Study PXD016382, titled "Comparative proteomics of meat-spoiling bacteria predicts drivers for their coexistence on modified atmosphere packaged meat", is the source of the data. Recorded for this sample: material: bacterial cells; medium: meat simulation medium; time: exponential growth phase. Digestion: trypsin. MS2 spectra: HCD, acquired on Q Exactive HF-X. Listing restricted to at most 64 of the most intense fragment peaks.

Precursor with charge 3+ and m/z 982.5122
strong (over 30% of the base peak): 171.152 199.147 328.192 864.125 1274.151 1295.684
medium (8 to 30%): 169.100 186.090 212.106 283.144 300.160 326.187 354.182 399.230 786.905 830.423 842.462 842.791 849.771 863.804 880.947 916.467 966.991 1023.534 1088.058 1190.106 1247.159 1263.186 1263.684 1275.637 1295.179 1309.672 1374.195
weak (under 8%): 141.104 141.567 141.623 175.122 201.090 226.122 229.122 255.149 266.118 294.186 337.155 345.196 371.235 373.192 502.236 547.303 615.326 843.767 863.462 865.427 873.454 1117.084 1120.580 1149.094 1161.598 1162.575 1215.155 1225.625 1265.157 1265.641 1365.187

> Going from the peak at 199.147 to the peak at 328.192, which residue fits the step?
A gap of 129.045 fits glutamate (E), residue mass 129.043.

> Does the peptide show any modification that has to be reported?
Yes. Reportable: carbamidomethylation on C17.

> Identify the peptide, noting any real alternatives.
VVEAPAGFEITATSPSC(cam)PITAIADESRR (0.99)

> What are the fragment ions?
175.122 = y1 | 547.303 = y4 | 786.905 = y14 2+ | 830.423 = y15 2+ | 880.947 = y16 2+ | 916.467 = y17 2+ | 966.991 = y18 2+ | 1023.534 = y19 2+ | 1088.058 = y20 2+ | 1161.598 = y21 2+ | 1190.106 = y22 2+ | 1225.625 = y23 2+ | 1274.151 = y24 2+ | 1309.672 = y25 2+ | 873.454 = y25 3+ | 1374.195 = y26 2+ | 199.147 = b2 | 328.192 = b3 | 399.230 = b4 | 1265.641 = y24-NH3 2+ | 1365.187 = y26-H2O 2+ | 171.152 = a2 | 371.235 = a4 | 141.104 = internal AP-CO | 169.100 = internal AP | 201.090 = internal EA | 226.122 = internal PAG | 229.122 = internal VE | 300.160 = internal VEA | 373.192 = internal PAGF | 502.236 = internal PAGFE | 615.326 = internal PAGFEI